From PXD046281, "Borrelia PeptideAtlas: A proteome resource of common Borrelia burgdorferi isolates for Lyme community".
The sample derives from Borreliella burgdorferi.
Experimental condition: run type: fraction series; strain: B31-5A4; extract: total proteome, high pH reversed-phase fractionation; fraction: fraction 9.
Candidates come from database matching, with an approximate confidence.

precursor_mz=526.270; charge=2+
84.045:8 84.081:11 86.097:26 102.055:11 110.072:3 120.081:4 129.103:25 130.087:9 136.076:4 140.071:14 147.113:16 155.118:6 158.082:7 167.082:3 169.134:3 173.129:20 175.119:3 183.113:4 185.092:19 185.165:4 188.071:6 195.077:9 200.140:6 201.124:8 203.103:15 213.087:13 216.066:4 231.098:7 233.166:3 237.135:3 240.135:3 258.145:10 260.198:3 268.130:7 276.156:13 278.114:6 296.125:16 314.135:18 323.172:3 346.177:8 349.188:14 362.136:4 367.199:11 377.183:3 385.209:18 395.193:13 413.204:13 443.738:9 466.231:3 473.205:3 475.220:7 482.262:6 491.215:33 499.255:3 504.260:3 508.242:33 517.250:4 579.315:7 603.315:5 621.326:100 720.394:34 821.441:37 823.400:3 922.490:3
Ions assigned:
y2+ 231.10
y8+ 922.49
b4+ 508.24
b5+ 621.33
b7+ 821.44
y2-H2O+ 213.09
y4-H2O+ 413.20
b4-NH3+ 491.22
b5-H2O+ 603.32
b6-NH3++ 346.18
a1+ 102.06
int(IS-CO) 173.13
int(IS-H2O) 183.11
int(IS) 201.12
Imm-Q-NH3 84.05
Imm-L/I 86.10
Imm-H 110.07
Peptide: [+42.0106]-SQHIISIPD
Estimated probability: 90%
PTMs: acetylation on the N-terminus; Intensity explained: 46%; Bond coverage: 4 of 8; Neutral mass: 1050.525 Da